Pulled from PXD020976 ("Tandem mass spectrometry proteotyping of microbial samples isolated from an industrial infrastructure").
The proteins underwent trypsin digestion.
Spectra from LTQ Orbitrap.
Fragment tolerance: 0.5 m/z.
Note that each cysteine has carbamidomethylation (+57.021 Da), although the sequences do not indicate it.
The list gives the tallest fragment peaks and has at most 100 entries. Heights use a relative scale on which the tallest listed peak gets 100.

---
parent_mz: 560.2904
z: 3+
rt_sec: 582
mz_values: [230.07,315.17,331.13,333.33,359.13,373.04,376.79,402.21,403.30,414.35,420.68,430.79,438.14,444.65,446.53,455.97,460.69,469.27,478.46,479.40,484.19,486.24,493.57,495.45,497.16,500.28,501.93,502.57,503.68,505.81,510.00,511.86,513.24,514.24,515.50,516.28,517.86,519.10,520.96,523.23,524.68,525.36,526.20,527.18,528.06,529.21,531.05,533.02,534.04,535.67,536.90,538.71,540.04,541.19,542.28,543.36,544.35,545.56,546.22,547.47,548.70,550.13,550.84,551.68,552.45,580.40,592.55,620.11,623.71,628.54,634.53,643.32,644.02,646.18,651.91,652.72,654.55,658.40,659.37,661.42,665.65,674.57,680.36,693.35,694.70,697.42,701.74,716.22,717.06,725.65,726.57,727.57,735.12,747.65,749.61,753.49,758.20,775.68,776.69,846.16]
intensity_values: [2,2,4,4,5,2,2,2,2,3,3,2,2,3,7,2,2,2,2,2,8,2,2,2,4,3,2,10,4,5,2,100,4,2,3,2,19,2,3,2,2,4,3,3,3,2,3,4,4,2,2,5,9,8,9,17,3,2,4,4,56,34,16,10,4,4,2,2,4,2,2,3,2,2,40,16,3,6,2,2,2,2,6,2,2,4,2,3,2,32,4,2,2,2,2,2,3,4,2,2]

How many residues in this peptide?
16 amino acid residues.

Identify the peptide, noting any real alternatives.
{"GATFGKPTNM(ox)GVNQLK": "secure"}

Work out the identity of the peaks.
517.86: y14 3+ | 540.04: b11 2+ | 651.91: y12 2+ | 658.40: y6 | 725.65: y13 2+

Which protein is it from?
Ribosomal protein L15 (LEL_06532, A0A162KLU5, Akanthomyces lecanii), residues 78 to 93.

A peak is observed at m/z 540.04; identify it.
The peak at m/z 540.04 is b11 2+: the first 11 residues (GATFGKPTNMG), charge 2+.

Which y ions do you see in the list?
y6, y12, y13 and y14.

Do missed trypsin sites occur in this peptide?
Missed cleavages: none.